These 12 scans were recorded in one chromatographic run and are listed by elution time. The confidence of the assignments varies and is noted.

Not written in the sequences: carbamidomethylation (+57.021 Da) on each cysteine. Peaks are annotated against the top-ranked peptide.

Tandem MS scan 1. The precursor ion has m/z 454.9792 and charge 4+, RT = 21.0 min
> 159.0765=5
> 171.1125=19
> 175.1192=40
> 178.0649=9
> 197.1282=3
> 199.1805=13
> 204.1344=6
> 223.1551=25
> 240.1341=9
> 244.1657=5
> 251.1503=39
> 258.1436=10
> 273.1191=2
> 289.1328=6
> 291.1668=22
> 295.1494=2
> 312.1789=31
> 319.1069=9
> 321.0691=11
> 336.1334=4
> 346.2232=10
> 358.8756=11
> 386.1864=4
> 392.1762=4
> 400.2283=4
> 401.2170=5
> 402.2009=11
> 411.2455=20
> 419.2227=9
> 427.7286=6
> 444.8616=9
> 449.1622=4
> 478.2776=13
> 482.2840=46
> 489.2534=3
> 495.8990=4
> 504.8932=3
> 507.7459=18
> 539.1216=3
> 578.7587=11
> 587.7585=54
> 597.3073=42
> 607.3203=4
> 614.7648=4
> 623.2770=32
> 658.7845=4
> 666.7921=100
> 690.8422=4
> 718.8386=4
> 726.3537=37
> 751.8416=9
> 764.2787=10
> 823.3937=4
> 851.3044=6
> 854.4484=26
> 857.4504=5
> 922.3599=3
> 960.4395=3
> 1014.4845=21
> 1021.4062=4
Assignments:
204.13	y2 +GK
291.17	y3 +S
419.22	y4 +Q
857.45	y8
251.15	b2 +HL
478.28	b5 +LGG
607.32	b6 +E
823.39	b8 +TD
401.22	y4-H2O
402.20	y4-NH3
258.14	y5-NH3++
346.22	b3-H2O
690.84	b13-H2O++
223.16	a2
273.12	internal QSG
Peptide: HLLGGETDHSHTLQSGK (confidence 99%)
Molecular formula: C76H121N25O27 | Monoisotopic mass: 1815.8864 Da | Cleavages seen: 8 of 16 | From protein: Fetuin B (fetub, A0A1S3KK24) | Residues: 267-283 | Order taken from the database: H1-L2, L3-G5, T7-D8, S10-L13, G16-K17

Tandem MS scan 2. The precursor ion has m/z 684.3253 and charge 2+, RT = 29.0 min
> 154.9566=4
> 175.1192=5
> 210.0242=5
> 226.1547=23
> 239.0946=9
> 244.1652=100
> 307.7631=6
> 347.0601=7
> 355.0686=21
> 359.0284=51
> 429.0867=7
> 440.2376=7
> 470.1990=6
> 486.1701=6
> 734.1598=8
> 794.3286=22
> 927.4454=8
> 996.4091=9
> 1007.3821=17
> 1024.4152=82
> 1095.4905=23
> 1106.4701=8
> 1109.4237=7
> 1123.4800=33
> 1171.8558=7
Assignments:
244.17	y2 +PK
794.33	b6
1024.42	b8 +TE
1123.48	b9 +V
226.15	y2-H2O
1007.38	b8-NH3
1106.47	b9-NH3
1095.49	a9
Peptide: QRFSCDTEVPK with an M+1 precursor (confidence 80%)

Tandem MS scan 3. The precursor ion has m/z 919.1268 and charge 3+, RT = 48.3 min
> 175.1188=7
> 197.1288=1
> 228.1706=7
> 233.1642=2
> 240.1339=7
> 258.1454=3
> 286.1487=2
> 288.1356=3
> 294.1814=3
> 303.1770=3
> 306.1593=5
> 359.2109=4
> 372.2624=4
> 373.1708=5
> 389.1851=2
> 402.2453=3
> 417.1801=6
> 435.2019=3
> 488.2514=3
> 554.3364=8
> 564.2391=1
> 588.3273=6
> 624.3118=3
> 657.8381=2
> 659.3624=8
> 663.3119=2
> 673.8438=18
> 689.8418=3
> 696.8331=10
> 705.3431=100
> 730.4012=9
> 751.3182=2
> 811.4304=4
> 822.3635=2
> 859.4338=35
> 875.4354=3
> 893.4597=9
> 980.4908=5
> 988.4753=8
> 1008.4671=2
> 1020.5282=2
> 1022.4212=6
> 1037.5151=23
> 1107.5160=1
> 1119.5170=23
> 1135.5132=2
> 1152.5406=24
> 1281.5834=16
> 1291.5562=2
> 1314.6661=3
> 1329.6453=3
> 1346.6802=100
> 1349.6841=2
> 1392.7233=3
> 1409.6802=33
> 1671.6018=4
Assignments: no ion series assigned
Peptide: no confident match

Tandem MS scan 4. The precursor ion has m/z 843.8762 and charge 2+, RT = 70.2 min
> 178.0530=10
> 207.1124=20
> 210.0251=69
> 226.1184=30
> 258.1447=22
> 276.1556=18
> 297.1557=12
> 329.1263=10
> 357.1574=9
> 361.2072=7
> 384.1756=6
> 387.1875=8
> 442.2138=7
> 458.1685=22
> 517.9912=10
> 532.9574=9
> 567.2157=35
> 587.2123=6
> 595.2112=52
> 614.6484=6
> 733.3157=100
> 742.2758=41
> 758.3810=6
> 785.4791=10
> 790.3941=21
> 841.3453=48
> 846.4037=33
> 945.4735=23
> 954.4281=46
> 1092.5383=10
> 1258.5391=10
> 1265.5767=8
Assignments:
276.16	y2 +EK
733.32	y6
846.40	y7 +L
945.47	y8 +V
1092.54	y9 +F
595.21	b5
742.28	b6 +F
841.35	b7 +V
954.43	b8 +L
258.14	y2-H2O
387.19	y3-H2O
567.22	a5
329.13	internal PCA
442.21	internal LPCA
458.17	internal PCAE
587.21	internal PCAEE
Peptide: (fo)-DEQGHFVLPCAEEK (confidence 35%)

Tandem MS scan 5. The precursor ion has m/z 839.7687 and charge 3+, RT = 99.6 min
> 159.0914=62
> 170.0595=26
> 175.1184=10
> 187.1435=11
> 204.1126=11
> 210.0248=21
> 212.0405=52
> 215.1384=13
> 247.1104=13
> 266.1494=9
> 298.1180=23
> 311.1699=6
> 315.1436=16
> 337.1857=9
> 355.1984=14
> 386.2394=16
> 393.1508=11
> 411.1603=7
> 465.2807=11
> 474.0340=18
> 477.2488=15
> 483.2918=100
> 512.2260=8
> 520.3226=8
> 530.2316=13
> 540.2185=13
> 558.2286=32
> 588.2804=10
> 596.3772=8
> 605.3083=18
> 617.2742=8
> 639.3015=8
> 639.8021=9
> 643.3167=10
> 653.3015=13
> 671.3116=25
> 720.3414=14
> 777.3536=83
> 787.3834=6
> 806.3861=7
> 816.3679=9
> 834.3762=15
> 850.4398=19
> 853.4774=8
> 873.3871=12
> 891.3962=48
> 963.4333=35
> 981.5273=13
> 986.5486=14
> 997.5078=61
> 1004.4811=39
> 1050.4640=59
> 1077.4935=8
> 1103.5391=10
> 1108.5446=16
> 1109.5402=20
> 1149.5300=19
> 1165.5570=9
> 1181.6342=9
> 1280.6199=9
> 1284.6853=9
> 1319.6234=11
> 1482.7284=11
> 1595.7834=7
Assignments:
386.24	y4
483.29	y5 +P
596.38	y6 +L
853.48	y8 +EQ
981.53	y9 +Q
215.14	b2 +IT
617.27	b6
787.38	b8 +VA
187.14	a2
Peptide: ITESADVASQYAVSLQEQLPPAAK with an M+1 precursor (confidence 90%)
Molecular formula: C110H178N28O39 | Monoisotopic mass: 2515.2806 Da | Cleavages seen: 8 of 23 | From protein: Apolipoprotein A-I (LOC106577499, A0A1S3N6U9) | Residues: 67-90 | Order taken from the database: I1-T2, E3-D6, V7-A8, S9-L15, E17-Q18, P21-K24

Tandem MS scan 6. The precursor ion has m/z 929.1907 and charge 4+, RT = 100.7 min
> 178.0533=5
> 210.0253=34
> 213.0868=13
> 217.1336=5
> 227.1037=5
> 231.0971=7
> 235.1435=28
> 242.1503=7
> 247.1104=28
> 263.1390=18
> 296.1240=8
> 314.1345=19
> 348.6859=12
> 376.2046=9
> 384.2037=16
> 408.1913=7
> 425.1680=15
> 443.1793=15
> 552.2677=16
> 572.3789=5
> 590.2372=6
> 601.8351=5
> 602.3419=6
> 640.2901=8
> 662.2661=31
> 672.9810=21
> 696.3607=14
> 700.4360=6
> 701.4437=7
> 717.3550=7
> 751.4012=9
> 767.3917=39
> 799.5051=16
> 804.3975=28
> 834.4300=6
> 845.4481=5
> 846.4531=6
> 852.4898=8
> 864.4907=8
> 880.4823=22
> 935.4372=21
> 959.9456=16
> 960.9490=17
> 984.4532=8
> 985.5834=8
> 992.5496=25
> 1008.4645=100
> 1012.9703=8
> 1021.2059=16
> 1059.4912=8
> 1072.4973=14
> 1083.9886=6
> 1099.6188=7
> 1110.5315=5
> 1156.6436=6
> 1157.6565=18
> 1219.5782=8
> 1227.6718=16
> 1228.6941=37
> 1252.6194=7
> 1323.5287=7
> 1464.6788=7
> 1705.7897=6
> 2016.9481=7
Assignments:
408.19	y3 +CTK
804.40	y7
935.44	y8 +M
1072.50	y9 +H
1219.58	y10 +F
1464.68	y13 +ASS
959.95	y17++
640.29	y17+++
1008.46	y18++ +P
696.36	b5
348.69	b5++
767.39	b6 +A
384.20	b6++
880.48	b7 +I
717.36	b12-NH3++
852.49	a7
296.12	internal PDT-H2O
314.13	internal PDT
443.18	internal PDTE
552.27	internal PPELD
Peptide: RH(ox)CILAIQPDTEFTPPELDASSFHMGPELCTK (confidence 35%)

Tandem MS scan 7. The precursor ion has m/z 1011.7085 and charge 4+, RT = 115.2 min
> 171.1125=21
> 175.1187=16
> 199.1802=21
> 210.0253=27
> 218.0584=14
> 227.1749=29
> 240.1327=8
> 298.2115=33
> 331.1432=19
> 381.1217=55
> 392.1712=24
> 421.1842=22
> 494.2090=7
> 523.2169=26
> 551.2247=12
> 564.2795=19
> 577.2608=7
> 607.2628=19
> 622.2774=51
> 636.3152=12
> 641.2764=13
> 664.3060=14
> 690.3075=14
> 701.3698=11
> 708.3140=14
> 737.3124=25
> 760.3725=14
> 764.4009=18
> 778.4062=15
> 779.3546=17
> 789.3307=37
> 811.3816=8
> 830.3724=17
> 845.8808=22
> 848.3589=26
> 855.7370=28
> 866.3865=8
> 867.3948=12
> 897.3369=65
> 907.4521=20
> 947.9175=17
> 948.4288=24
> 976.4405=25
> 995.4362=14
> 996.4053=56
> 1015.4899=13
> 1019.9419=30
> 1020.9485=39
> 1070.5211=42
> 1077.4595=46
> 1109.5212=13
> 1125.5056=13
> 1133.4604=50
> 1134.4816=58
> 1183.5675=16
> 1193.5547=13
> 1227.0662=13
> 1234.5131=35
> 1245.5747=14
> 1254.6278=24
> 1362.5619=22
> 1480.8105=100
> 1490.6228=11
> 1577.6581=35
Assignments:
175.12	y1 +R
392.17	y3 +GC
523.22	y4 +M
622.28	y5 +V
737.31	y6 +D
897.34	y7 +C
996.41	y8 +V
1133.46	y9 +H
1234.51	y10 +T
1362.56	y11 +Q
1490.62	y12 +Q
1577.66	y13 +S
789.33	y13++
845.88	y14++ +I
947.92	y16++ +GF
976.44	y17++ +G
1019.94	y18++ +S
1077.46	y19++ +D
1227.07	y22++ +SVI
171.11	b2 +AV
331.14	b3 +C
551.22	b5 +GY
664.31	b6 +L
811.38	b7 +F
1125.51	y20-NH3++
636.32	a6
218.06	internal CG
381.12	internal CGY
421.18	internal PGHE
494.21	internal CGYL
607.26	internal PGHEW
708.31	internal PGHEWT
Peptide: AVCGYLFPGHEWTASVIDSGGFISQQTHVCDVMGCR with an M+2 precursor (confidence 99%)
Molecular formula: C175H261N49O54S4 | Monoisotopic mass: 4040.8066 Da | Cleavages seen: 23 of 35 | From protein: Uncharacterized protein (LOC106570873, A0ABM3CXL7) | Residues: 2204-2239 | Order taken from the database: A1-V2, G4-Y5, P8-A14, S15-I17, G21-F22, G34-C35

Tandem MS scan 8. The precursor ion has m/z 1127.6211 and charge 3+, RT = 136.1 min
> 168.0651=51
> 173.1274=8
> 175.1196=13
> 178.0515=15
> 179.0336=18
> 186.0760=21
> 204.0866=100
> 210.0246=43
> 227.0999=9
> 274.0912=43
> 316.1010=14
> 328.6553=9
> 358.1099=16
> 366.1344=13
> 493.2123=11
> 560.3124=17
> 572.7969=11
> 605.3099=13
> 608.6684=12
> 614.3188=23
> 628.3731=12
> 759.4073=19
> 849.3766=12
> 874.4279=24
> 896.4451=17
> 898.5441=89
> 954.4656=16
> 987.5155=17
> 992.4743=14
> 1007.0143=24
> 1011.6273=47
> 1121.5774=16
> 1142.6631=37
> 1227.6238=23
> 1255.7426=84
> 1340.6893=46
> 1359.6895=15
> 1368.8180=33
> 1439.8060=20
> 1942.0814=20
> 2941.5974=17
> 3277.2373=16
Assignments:
898.54	y8
1011.63	y9 +L
1142.66	y10 +M
1255.74	y11 +L
628.37	y11++
1368.82	y12 +I
1227.62	b10
614.32	b10++
1340.69	b11 +I
1439.81	b12 +V
992.47	b8-NH3
605.31	b10-H2O++
Peptide: FTVNRPFFFAIVEGNSNAILMLGKIRNPTL with an M+1 precursor (confidence 85%)
Molecular formula: C157H247N41O40S | Monoisotopic mass: 3378.8275 Da | Cleavages seen: 8 of 29 | From protein: Angiotensinogen (ANGT, B5X4A7) | Residues: 430-459 | Order taken from the database: F1-A10, E13-A18, G23-L30

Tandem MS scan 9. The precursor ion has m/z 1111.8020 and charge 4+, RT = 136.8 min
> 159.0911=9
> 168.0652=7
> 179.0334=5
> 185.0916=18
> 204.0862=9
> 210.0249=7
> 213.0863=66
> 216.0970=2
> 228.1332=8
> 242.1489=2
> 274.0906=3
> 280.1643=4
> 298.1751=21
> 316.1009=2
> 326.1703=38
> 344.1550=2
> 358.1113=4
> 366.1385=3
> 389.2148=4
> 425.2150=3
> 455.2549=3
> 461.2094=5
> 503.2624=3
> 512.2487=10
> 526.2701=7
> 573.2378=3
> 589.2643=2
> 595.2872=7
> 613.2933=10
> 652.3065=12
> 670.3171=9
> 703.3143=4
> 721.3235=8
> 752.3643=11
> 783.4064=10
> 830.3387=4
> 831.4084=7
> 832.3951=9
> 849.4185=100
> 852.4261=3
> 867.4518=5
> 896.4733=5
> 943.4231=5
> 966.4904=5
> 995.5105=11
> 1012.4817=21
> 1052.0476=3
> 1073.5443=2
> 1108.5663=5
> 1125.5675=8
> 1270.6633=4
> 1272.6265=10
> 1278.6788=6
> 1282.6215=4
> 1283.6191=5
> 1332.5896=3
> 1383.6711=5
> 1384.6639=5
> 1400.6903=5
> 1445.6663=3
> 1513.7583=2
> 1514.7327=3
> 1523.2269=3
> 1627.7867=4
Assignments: no ion series assigned
Peptide: no confident match

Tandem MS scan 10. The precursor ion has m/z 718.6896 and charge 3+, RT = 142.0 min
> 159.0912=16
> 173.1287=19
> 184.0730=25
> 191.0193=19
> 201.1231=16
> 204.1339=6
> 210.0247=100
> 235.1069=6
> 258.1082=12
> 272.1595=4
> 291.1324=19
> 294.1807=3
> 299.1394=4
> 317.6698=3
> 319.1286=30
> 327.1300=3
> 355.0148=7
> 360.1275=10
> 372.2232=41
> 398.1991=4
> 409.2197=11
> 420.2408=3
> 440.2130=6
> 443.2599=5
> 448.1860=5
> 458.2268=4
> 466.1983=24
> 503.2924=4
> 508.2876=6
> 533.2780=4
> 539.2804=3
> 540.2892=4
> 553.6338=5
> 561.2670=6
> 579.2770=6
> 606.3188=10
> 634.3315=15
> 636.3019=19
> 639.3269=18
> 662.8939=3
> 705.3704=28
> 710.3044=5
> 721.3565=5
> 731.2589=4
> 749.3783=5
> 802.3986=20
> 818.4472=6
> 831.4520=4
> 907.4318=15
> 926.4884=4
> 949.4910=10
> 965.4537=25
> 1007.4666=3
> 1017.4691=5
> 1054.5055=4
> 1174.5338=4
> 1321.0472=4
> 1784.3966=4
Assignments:
204.13	y2 +GK
372.22	y4 +PA
443.26	y5 +A
606.32	y6 +Y
721.36	y7 +D
907.43	y8 +W
319.13	b2 +(+26)-EY
466.20	b3 +F
579.28	b4 +I
636.30	b5 +G
749.38	b6 +I
1017.47	y9-H2O
448.19	b3-H2O
561.27	b4-H2O
291.13	a2
159.09	imm. W
Peptide: (+26)-EYFIGIQEIQWDYAPAGK (confidence 90%)
Monoisotopic mass: 2153.0470 Da | Cleavages seen: 11 of 17 | From protein: ferroxidase (cp, A0A1S3KL83) | Residues: 24-41 | Order taken from the database: E1-Y2, Q7-Q10, P15-A16, G17-K18

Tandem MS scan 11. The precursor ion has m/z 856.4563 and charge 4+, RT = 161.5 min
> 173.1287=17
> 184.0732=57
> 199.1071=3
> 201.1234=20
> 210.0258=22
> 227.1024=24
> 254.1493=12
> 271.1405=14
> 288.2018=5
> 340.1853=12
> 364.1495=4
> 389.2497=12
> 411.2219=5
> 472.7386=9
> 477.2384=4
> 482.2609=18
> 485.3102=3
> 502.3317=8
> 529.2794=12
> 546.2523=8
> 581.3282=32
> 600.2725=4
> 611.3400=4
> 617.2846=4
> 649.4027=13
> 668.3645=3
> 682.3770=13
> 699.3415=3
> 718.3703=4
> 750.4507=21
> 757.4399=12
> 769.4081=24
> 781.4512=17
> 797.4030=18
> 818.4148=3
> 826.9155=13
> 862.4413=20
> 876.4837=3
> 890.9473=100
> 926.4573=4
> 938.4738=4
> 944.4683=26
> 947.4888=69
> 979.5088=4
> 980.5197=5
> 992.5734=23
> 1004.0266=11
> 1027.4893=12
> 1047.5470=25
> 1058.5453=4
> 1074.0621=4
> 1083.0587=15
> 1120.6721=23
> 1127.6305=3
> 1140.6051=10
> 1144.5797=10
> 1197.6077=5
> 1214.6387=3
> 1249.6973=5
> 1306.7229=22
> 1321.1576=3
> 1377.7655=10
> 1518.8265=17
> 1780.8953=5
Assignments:
288.20	y2 +LR
389.25	y3 +T
502.33	y4 +L
649.40	y5 +F
750.45	y6 +T
992.57	y8 +EL
1120.67	y9 +K
1249.70	y10 +E
1306.72	y11 +G
1377.77	y12 +A
769.41	y13++ +C
826.92	y14++ +D
862.44	y15++ +A
1780.90	y16 +G
890.95	y16++
947.49	y17++ +L
1004.03	y18++ +L
1047.55	y19++ +S
1083.06	y20++ +A
1321.16	y24++
201.12	b2 +VT
611.34	b6
682.38	b7 +A
781.45	b8 +V
1144.58	b11 +SEF
485.31	y4-NH3
818.41	y14-NH3++
938.47	y17-H2O++
1074.06	y20-H2O++
979.51	b10-H2O
173.13	a2
199.11	internal TP
227.10	internal PE
340.19	internal PEI
364.15	internal SEF
411.22	internal PEIA
482.26	internal PEIAA
581.33	internal PEIAAV
980.52	b10-H2O 13C
Peptide: VTPEIAAVSEFLASLLGADCAGEKELTFLTLR with an M+1 precursor (confidence 99%)
Molecular formula: C153H249N37O49S | Monoisotopic mass: 3420.7851 Da | Cleavages seen: 23 of 31 | From protein: Apolipoprotein B-100 (LOC106571178, A0A1S3M854) | Residues: 449-480 | Order taken from the database: V1-T2, P3-A6, S9-F11, E25-L26, L31-R32

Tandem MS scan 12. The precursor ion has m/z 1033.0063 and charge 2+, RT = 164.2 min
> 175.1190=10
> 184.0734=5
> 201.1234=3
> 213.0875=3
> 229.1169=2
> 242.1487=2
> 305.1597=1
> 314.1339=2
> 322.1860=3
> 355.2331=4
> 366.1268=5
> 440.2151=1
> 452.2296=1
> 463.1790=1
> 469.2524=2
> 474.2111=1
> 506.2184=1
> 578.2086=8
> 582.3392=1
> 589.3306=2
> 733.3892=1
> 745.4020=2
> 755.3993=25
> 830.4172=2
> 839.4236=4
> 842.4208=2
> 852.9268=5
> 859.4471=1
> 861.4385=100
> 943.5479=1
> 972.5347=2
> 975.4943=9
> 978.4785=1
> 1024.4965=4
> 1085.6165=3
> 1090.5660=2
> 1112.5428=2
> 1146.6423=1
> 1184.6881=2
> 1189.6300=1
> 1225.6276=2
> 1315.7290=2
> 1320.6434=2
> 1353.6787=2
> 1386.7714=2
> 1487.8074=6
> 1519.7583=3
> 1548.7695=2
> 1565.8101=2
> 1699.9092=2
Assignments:
175.12	y1 +R
322.19	y2 +F
469.25	y3 +F
582.34	y4 +I
745.40	y5 +Y
859.45	y6 +N
972.53	y7 +I
1085.62	y8 +L
1184.69	y9 +V
1315.73	y10 +M
1386.77	y11 +A
1487.81	y12 +T
1699.91	y14 +PD
975.49	y16++ +LD(na)
229.12	b2 +DL
366.13	b3 +D(na)
463.18	b4 +P
578.21	b5 +D
305.16	y2-NH3
452.23	y3-NH3
842.42	y6-NH3
201.12	a2
1024.50	parent-NH3++
314.13	internal PDT
Peptide: DLDPDTAMVLINYIFFR plus a sodium ion in place of a proton (+21.982 Da), site not determined (confidence 90%)
From protein: Alpha-1-antitrypsin homolog (LOC106608112, A0A1S3SAE4) | Residues: 207-223

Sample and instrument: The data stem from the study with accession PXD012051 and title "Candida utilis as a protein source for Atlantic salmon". Material from Salmo salar was analysed. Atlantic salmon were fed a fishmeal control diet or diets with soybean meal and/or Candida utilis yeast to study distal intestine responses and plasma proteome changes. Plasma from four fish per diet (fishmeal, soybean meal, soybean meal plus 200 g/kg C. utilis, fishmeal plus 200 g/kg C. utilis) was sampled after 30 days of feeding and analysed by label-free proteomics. The sample: material: blood plasma. Protease: trypsin. The experiment used Q Exactive as its mass spectrometer.